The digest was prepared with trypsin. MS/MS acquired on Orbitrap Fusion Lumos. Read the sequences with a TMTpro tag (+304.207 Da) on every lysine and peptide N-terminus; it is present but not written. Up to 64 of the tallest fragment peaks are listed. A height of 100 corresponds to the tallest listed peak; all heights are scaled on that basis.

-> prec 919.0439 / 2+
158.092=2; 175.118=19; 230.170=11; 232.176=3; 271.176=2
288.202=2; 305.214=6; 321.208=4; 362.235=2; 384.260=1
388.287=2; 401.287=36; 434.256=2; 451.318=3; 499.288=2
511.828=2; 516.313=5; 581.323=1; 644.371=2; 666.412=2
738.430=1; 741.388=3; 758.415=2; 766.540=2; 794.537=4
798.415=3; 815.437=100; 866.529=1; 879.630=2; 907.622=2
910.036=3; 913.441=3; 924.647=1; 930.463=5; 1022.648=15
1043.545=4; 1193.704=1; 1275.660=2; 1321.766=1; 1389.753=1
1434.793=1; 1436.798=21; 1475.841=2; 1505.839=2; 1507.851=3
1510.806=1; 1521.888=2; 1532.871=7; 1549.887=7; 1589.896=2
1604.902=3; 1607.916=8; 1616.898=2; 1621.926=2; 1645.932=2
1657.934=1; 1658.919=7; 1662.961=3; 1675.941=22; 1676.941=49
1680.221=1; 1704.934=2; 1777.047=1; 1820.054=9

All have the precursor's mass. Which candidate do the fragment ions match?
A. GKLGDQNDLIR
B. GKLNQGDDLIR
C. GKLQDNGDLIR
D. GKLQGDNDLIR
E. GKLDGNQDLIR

The answer is E. Matched b and y ion counts: 16 for A, 15 for B, 15 for C, 15 for D and 20 for E.

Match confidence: 99%
Fragment ions: [(158.092, "y(1)-NH3"), (175.118, "y(1)"), (271.176, "y(2)-NH3"), (288.202, "y(2)"), (305.214, "tag ion"), (362.235, "b(1)"), (384.260, "y(3)-NH3"), (401.287, "y(3)"), (499.288, "y(4)-NH3"), (516.313, "y(4)"), (644.371, "y(5)"), (738.430, "y(10) 2+"), (741.388, "y(6)-NH3"), (758.415, "y(6)"), (766.540, "a(2)"), (794.537, "b(2)"), (798.415, "y(7)-NH3"), (815.437, "y(7)"), (879.630, "a(3)"), (907.622, "b(3)"), (910.036, "precursor-H2O 2+"), (913.441, "y(8)-NH3"), (930.463, "y(8)"), (1022.648, "b(4)"), (1043.545, "y(9)"), (1193.704, "b(6)"), (1321.766, "b(7)"), (1436.798, "b(8)"), (1475.841, "y(10)"), (1521.888, "a(9)"), (1549.887, "b(9)"), (1645.932, "b(10)-NH3"), (1662.961, "b(10)")]